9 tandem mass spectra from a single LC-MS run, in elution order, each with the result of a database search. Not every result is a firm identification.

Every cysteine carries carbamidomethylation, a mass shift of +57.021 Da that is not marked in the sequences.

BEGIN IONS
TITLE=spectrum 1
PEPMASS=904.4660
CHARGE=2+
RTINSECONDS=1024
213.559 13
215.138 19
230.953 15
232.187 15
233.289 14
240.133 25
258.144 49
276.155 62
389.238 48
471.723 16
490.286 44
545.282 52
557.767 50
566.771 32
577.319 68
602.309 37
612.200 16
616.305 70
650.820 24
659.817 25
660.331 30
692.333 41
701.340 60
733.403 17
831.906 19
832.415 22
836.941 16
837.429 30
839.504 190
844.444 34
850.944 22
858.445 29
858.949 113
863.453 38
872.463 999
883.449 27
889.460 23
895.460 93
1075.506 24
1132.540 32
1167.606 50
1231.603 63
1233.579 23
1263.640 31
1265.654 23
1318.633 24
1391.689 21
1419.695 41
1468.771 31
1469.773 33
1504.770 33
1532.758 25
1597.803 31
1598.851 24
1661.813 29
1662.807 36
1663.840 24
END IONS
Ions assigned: none made
Plausible peptides: none found

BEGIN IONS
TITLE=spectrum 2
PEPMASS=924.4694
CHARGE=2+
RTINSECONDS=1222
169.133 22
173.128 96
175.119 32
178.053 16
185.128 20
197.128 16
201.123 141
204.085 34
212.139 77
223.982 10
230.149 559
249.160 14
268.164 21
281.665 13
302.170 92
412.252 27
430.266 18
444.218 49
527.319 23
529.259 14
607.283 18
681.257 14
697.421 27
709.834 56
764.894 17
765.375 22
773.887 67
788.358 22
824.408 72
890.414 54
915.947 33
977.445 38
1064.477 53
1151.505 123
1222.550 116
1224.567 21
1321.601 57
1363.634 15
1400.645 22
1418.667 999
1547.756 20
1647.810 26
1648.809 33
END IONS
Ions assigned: 175.12 y1, 444.22 y4, 607.28 y5, 890.41 y7, 977.45 y8, 1064.48 y9, 1151.51 y10, 1222.55 y11, 1321.60 y12, 1418.67 y13, 709.83 y13++, 773.89 y14++, 1647.81 y15, 824.41 y15++, 201.12 b2, 302.17 b3, 430.27 b4, 527.32 b5, 697.42 b7, 1400.65 y13-H2O, 765.38 y14-NH3++, 412.25 b4-H2O, 173.13 a2, 915.95 precursor-NH3++, 169.13 internal-PV-CO, 197.13 internal-PV, 212.14 internal-TK-H2O, 230.15 internal-TK, 268.16 internal-PVA, 529.26 internal-PVASSS, 1648.81 y15 isotope
Plausible peptides: {"TVTKPVASSSPWYGPDR": 0.75, "other": 0.25}

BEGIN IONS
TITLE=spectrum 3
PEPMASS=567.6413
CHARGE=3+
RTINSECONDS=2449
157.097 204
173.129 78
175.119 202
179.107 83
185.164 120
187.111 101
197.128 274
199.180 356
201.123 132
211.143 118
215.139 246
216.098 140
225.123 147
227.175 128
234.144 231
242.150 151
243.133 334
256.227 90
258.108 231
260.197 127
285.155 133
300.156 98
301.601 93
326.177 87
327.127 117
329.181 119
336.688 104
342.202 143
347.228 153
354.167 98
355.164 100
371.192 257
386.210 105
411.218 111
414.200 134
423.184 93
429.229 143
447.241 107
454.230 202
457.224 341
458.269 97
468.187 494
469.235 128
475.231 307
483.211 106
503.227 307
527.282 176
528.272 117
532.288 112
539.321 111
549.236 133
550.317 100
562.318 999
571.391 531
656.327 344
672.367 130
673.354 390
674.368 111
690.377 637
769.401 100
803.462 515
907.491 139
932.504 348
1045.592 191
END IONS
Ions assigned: 234.14 y2, 347.23 y3, 562.32 y5, 690.38 y6, 803.46 y7, 932.50 y8, 1045.59 y9, 157.10 b2, 285.16 b3, 414.20 b4, 527.28 b5, 656.33 b6, 769.40 b7, 672.37 y6-H2O, 673.35 y6-NH3, 336.69 y6-H2O++, 329.18 internal-LQS, 371.19 internal-QEL
Plausible peptides: {"GVQELEIELQSQLSK": 0.99}
Mods: none
Precursor mass error: +1.7 ppm
Bond coverage: 11 of 14
Protein match: Keratin, type I cytoskeletal 9 (KRT9, P35527)
Termini: one end was not made by the enzyme

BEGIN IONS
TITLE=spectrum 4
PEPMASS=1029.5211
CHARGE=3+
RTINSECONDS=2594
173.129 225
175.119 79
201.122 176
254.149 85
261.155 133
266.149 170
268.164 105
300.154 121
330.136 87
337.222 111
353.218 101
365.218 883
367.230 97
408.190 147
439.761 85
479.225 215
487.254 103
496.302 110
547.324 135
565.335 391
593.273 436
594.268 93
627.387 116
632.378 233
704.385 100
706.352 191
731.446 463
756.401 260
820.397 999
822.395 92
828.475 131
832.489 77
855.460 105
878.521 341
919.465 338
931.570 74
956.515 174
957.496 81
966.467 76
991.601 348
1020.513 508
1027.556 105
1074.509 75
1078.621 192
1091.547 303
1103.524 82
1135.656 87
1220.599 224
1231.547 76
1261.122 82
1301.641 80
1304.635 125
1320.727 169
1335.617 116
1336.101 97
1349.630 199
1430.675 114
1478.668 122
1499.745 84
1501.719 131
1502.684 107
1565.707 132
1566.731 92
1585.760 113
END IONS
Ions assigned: 261.16 y2, 408.19 y3, 479.23 y4, 593.27 y5, 706.35 y6, 820.40 y7, 919.47 y8, 1020.51 y9, 1091.55 y10, 1220.60 y11, 1349.63 y12, 1478.67 y13, 1565.71 y14, 1261.12 y24++, 201.12 b2, 565.34 b6, 832.49 b9, 931.57 b10, 1078.62 b11, 756.40 y7-CH4SO, 855.46 y8-CH4SO, 956.52 y9-CH4SO, 1027.56 y10-CH4SO, 1074.51 y10-NH3, 1301.64 y25-H2O++, 547.32 b6-H2O, 173.13 a2, 254.15 internal-VPG, 266.15 internal-PPA, 268.16 internal-PAV, 365.22 internal-VPPA, 367.23 internal-VPGI, 627.39 internal-PGIVFL
Plausible peptides: {"TVPPAVPGIVFLSGGQSEEEATVNLNAM(+15.99)NK via the M+1 peak": 0.98}
Mods: oxidation on M28
Bond coverage: 18 of 29

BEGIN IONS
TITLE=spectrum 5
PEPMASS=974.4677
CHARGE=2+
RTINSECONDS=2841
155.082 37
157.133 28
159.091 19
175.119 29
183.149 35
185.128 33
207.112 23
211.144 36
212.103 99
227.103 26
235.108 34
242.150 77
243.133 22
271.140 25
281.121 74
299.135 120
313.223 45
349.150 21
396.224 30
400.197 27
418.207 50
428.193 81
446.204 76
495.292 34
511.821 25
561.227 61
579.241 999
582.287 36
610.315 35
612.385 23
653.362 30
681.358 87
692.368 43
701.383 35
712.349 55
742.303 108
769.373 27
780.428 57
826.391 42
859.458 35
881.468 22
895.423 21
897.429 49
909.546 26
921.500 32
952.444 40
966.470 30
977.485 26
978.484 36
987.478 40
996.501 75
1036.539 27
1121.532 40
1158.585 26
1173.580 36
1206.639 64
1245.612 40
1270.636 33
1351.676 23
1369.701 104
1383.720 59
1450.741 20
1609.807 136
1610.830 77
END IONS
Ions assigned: 579.24 y6, 742.30 y7, 952.44 y9, 495.29 b6, 681.36 b8, 780.43 b9, 881.47 b10, 996.50 b11, 1206.64 b13, 1369.70 b14, 561.23 y6-H2O, 978.48 b11-H2O, 1351.68 b14-H2O, 653.36 a8, 155.08 internal-GP, 183.15 internal-PL-CO, 207.11 internal-SF-CO, 211.14 internal-PL, 212.10 internal-GGP, 235.11 internal-SF, 299.14 internal-PGGS, 349.15 internal-GGSF, 446.20 internal-PGGSF
Plausible peptides: {"VAGGPLGEVTDPLYPGGSFD": 0.90}
Mods: none
Precursor mass error: -2.7 ppm
Bond coverage: 7 of 19
Termini: one end was not made by the enzyme

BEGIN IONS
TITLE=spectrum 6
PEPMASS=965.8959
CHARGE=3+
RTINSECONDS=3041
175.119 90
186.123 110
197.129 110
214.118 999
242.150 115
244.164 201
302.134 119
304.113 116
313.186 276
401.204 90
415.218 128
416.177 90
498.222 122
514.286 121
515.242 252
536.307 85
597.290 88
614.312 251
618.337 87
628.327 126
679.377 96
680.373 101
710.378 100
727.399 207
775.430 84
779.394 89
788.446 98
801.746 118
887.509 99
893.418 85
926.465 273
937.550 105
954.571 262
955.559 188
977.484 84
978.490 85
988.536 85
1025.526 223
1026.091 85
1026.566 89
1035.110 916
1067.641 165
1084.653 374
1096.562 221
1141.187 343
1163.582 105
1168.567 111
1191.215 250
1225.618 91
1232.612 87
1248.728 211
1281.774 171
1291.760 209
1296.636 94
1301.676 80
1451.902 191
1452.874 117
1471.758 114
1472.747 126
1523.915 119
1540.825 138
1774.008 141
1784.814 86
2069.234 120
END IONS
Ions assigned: 244.16 y2, 954.57 y9, 1067.64 y10, 1281.77 y12, 1451.90 y14, 1774.01 y18, 887.51 y18++, 2069.23 y21, 1035.11 y21++, 1084.65 y22++, 1141.19 y23++, 1291.76 y26++, 214.12 b2, 313.19 b3, 515.24 b5, 614.31 b6, 727.40 b7, 937.55 y9-NH3, 1026.09 y21-H2O++, 498.22 b5-NH3, 597.29 b6-NH3, 710.38 b7-NH3, 186.12 a2, 197.13 internal-VP, 242.15 internal-AGI, 302.13 internal-VSD, 401.20 internal-VSDV, 415.22 internal-SDVI, 416.18 internal-NVSD
Plausible peptides: {"VNVSDVIVPVVGGHAGITILPLLSQATPK via the M+1 peak": 0.90}
Mods: none
Bond coverage: 12 of 28

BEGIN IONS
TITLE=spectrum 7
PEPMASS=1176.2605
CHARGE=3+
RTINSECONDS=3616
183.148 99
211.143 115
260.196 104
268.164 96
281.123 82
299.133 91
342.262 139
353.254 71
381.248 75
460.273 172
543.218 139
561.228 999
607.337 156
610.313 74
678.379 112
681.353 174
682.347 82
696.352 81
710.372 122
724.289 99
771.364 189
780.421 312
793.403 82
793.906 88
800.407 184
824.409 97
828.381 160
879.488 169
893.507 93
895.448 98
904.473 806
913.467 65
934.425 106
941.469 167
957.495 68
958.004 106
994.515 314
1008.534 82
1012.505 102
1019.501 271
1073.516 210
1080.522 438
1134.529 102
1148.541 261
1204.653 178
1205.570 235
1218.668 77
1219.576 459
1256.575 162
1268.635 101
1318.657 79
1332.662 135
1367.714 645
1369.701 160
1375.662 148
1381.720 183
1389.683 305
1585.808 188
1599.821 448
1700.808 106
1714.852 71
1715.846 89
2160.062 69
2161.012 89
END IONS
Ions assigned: none made
Plausible peptides: no confident match

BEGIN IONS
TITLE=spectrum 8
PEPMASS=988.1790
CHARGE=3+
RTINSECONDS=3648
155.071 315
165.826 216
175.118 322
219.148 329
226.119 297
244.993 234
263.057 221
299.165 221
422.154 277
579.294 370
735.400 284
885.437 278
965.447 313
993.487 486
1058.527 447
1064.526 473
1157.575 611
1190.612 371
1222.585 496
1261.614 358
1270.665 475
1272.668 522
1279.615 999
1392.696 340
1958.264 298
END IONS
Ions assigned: 735.40 y7, 993.49 y9, 1064.53 y10, 1222.59 y12, 1279.62 y13, 1392.70 y14, 1058.53 b10, 1157.58 b11, 1270.67 b12, 1261.61 y13-H2O, 219.15 a2, 226.12 internal-PQ
Plausible peptides: {"FVADPQTEGIVLIGEIGGTAEEDAAAFIK via the M+1 peak": 0.90}
Mods: none
Bond coverage: 9 of 28

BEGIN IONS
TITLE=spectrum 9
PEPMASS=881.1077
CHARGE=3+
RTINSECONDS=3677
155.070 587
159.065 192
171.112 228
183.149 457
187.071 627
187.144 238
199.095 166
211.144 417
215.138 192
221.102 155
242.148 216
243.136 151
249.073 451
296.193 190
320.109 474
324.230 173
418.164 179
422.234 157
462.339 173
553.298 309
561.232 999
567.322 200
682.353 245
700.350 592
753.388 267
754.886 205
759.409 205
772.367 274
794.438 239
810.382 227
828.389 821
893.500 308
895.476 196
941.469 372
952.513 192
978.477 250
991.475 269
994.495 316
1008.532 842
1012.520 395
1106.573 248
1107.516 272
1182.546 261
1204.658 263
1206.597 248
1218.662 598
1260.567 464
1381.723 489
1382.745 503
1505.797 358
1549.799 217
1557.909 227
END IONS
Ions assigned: 249.07 y2, 320.11 y3, 700.35 y7, 1260.57 y13, 242.15 b3, 794.44 b9, 893.50 b10, 1008.53 b11, 1218.66 b13, 1381.72 b14, 682.35 y7-H2O
Plausible peptides: {"IAGGPLGEVVDPLYPGGSFDPLGLADD": 0.90}
Mods: none
Precursor mass error: +2.0 ppm
Bond coverage: 9 of 26
Protein match: Chlorophyll a-b binding protein, chloroplastic (LOC107772871, A0A1S3Y6H9)
Termini: one end was not made by the enzyme

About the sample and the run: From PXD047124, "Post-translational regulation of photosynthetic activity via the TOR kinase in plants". Sample source (organism): Nicotiana benthamiana. The sample: material: leaf; treatment: biotin labelling; extract: streptavidin enrichment of biotinylated proteins. Protease for the digest: trypsin. Spectra were recorded on Q Exactive using HCD fragmentation.